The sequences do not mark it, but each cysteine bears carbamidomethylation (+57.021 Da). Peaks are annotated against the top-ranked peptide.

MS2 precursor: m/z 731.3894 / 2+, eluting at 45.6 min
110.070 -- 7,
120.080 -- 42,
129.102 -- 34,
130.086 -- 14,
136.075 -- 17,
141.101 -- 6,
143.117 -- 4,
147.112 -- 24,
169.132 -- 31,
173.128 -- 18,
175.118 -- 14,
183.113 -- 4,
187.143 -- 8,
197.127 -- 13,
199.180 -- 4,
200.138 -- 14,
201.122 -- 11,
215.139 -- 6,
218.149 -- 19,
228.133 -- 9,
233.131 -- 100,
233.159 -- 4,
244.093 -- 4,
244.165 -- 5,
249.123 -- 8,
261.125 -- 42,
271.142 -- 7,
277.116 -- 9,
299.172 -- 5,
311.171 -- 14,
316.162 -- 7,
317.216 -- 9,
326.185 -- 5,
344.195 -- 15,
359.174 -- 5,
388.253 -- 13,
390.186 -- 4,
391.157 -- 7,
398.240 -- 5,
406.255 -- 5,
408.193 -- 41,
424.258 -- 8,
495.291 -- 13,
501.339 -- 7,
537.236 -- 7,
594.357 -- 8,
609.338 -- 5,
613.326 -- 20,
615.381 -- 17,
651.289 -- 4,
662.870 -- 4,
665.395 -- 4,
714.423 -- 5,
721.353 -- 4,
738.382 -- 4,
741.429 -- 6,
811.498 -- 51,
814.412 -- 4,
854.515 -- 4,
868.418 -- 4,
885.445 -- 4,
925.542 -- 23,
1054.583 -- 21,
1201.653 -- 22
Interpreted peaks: 147.112 is y1, 218.149 is y2, 317.216 is y3, 388.253 is y4, 501.339 is y5, 615.381 is y6, 811.498 is y8, 406.255 is y8^2, 925.542 is y9, 1054.583 is y10, 1201.653 is y11, 261.125 is b2, 408.193 is b3, 537.236 is b4, 129.102 is y1-H2O, 130.086 is y1-NH3, 200.138 is y2-H2O, 201.122 is y2-NH3, 197.127 is b2-CH4SO, 344.195 is b3-CH4SO, 390.186 is b3-H2O, 233.131 is a2, 228.133 is int. NL, 244.093 is int. EN, 249.123 is int. FE-CO, 277.116 is int. FE, 299.172 is int. NLA, 311.171 is int. NPV, 391.157 is int. FEN, 398.240 is int. VNLA, 495.291 is int. PVNLA, 594.357 is int. PVNLAV, 120.080 is Imm-F
Call: M(ox)LFENPVNLAVAK
Confidence: secure
Modified residues: oxidation on M1
Theoretical neutral mass: 1460.7697 Da
Precursor mass error: -3.8 ppm
Intensity explained: 73%
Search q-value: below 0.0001
Order not shown by the fragments: M1-L2, P6-V7

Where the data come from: Digest: trypsin. Data were collected with HCD fragmentation on Orbitrap Exploris 480.